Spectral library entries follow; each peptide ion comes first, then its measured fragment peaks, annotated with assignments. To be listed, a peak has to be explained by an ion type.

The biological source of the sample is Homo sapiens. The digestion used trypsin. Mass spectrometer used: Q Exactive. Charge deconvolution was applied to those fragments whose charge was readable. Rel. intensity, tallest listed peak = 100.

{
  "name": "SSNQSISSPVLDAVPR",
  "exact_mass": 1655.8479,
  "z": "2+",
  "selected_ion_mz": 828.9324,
  "ions": {"175.1187": [10, "y1"], "201.1225": [3, "int(SI)"], "216.0978": [2, "int(QS)"], "243.1085": [8, "int(NQ)"], "272.1714": [23, "y2"], "330.1392": [3, "int(SNQ)"], "371.2365": [3, "y3"], "399.1633": [2, "b4-H2O"], "417.1726": [9, "b4"], "442.2765": [12, "y4"], "486.1971": [6, "b5-H2O"], "504.2056": [7, "b5"], "557.3026": [5, "y5"], "599.2765": [4, "b6-H2O"], "675.8691": [2, "y13-H2O++"], "866.5082": [52, "y8"], "953.5417": [30, "y9"], "1040.5704": [100, "y10"], "1153.6508": [33, "y11"], "1240.6970": [26, "y12"]}
}
Confidence: almost certain

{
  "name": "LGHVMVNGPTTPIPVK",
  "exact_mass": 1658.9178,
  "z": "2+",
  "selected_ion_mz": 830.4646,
  "ions": {"147.1112": [5, "y1"], "290.1568": [6, "b3-H2O"], "308.1716": [69, "b3"], "343.2324": [68, "y3"], "379.2450": [15, "a4"], "407.2402": [30, "b4"], "538.2783": [28, "b5"], "553.3685": [9, "y5"], "637.3437": [16, "b6"], "909.5402": [11, "y9"], "1023.5851": [41, "y10"], "1122.6559": [15, "y11"], "1253.6819": [90, "y12"], "1352.7588": [27, "y13"], "1489.8163": [27, "y14"], "1659.9146": [100, "precursor"]}
}
Confidence: almost certain

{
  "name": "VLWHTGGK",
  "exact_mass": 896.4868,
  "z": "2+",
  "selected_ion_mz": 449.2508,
  "ions": {"147.1122": [17, "y1"], "159.0911": [40, "imm. W"], "185.1641": [53, "a2"], "204.1342": [6, "y2"], "213.1579": [9, "b2"], "216.0993": [4, "int(TGG)"], "239.1127": [7, "int(HT)"], "261.1548": [5, "y3"], "324.1461": [21, "int(WH)"], "343.1727": [7, "y6++"], "344.1922": [6, "y4-H2O"], "362.2033": [30, "y4"], "399.7153": [25, "y7++"], "481.2468": [7, "y5-H2O"], "499.2572": [38, "y5"], "667.3203": [5, "y6-H2O"], "685.3378": [100, "y6"], "798.4266": [40, "y7"]}
}
Confidence: almost certain

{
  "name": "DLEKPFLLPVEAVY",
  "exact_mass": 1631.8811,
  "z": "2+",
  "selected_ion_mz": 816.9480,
  "ions": {"143.1172": [3, "int(AV-CO)"], "169.1331": [9, "int(PV-CO)"], "171.1125": [2, "int(AV)"], "182.0801": [5, "y1"], "197.1280": [14, "int(PV)"], "201.0864": [3, "int(EA)"], "201.1222": [6, "a2"], "229.1181": [5, "b2"], "240.1341": [2, "int(EK-H2O)"], "245.1277": [4, "int(PF)"], "258.1450": [1, "int(EK)"], "281.1489": [7, "y2"], "300.1549": [2, "int(VEA)"], "326.1704": [47, "int(PVE)"], "358.1648": [1, "b3"], "358.2127": [6, "int(PFL)"], "397.2073": [23, "int(PVEA)"], "439.2548": [3, "int(LPVE)"], "471.2991": [6, "int(PFLL)"], "496.2779": [6, "int(PVEAV)"], "676.8768": [4, "b12++"], "677.3555": [5, "y6"], "843.4604": [15, "b7"], "928.5475": [1, "a8"], "938.5431": [1, "b8-H2O"], "956.5430": [100, "b8"], "1053.5973": [22, "b9"], "1152.6661": [17, "b10"], "1281.7111": [14, "b11"], "1352.7461": [12, "b12"]}
}
Confidence: almost certain

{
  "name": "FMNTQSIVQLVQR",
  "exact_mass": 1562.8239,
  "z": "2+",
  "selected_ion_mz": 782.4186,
  "ions": {"175.1168": [6, "y1"], "251.1196": [32, "a2"], "279.1143": [14, "b2"], "303.1757": [18, "y2"], "393.1545": [9, "b3"], "402.2443": [19, "y3"], "515.3264": [9, "y4"], "634.8546": [15, "y11-NH3++"], "643.3876": [38, "y5"], "742.4531": [60, "y6"], "855.5358": [27, "y7"], "904.4149": [6, "b8-NH3"], "942.5701": [100, "y8"], "1070.6306": [33, "y9"], "1171.6637": [30, "y10"], "1285.7212": [29, "y11"]}
}
Confidence: almost certain